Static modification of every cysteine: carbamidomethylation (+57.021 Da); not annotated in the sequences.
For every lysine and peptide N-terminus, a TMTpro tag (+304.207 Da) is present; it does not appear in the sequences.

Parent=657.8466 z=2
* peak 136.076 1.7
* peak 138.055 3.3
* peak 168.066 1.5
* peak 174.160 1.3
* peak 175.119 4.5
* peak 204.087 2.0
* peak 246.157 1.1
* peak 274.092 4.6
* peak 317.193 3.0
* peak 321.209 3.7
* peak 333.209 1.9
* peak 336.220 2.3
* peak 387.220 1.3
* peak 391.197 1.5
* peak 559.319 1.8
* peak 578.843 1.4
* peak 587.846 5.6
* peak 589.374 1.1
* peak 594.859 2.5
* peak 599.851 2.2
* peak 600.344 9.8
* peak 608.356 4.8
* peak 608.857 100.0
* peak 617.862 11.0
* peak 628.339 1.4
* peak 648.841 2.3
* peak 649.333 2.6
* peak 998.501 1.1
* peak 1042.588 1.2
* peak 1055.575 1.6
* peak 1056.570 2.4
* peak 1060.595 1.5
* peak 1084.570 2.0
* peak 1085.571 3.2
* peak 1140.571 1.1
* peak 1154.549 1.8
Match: QRS[+79.9663]LEAAR
Probability: 0.70
Neutral mass: 1313.679 Da
Marked peaks: [(608.857, "parent-98^2+"), (175.119, "y1"), (317.193, "y3"), (649.333, "parent-17^2+"), (648.841, "parent-18^2+"), (559.319, "y5"), (628.339, "y6-98"), (1042.588, "b7-98"), (1140.571, "b7"), (998.501, "b5"), (246.157, "y2"), (589.374, "b2")]

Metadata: organism=Mus musculus. Experimental condition: extract: streptavidin-enriched biotinylated proteins. Cleaved with trypsin. Tandem mass spectra were obtained by HCD.